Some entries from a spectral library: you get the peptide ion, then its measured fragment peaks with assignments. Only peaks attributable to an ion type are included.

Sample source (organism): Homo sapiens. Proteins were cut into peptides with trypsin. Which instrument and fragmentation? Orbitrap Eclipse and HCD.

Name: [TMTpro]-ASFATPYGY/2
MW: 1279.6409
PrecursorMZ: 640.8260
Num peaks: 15
136.08 31 Imm-Y
182.08 27 y1
221.09 11 y2-H2O
239.10 17 y2
318.14 30 PYG internal
376.25 40 b1
402.16 14 y3
463.28 46 b2
499.22 22 y4
582.35 24 a3
592.34 19 b3-H2O
610.35 98 b3
681.39 100 b4
764.42 55 b5-H2O
782.43 75 b5
Match confidence: high

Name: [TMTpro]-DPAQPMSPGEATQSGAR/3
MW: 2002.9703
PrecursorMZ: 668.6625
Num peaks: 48
155.08 6 PG internal
157.10 4 SP-CO internal
175.12 8 y1
185.09 3 SP internal
201.10 23 PM-CO internal
219.08 6 MS internal
224.10 3 SPG-H2O internal
229.10 21 PM internal
242.11 3 SPG internal
284.12 10 PGE internal
297.15 5 PAQ internal
298.12 5 PMS-H2O internal
303.18 4 y3
305.21 4 cleaved tag
316.13 27 PMS internal
355.16 5 PGEA internal
371.15 3 SPGE internal
373.18 2 y4-NH3
390.21 8 y4
420.24 100 b1
478.23 4 y10-H2O²⁺
487.24 20 y10²⁺
501.24 3 y5-NH3
517.29 35 b2
518.27 6 y5
521.75 2 y11-H2O²⁺
530.75 4 y11²⁺
560.33 14 a3
588.33 67 b3
619.31 14 y6
688.39 21 a4
690.35 26 y7
699.82 3 y14-H2O²⁺
716.39 95 b4
819.39 12 y8
858.40 2 y9-H2O
876.41 32 y9
944.48 4 b6
955.45 4 y10-H2O
956.44 5 y10-NH3
973.47 90 y10
1013.50 2 b7-H2O
1031.50 3 b7
1042.49 4 y11-H2O
1060.50 47 y11
1191.54 9 y12
1270.58 4 y13-H2O
1288.59 34 y13
Match confidence: high